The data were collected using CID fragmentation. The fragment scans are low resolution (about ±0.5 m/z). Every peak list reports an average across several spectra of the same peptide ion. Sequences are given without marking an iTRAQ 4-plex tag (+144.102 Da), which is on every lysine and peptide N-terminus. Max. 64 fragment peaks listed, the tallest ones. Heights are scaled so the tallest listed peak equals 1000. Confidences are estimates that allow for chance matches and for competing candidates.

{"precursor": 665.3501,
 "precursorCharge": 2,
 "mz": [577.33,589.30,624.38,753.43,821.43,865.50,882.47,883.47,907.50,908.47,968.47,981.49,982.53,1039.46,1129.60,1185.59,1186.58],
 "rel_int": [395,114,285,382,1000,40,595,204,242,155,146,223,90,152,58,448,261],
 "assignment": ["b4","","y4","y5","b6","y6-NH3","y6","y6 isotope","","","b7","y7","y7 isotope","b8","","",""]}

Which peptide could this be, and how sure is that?
1. GFVEEDFAK: very strong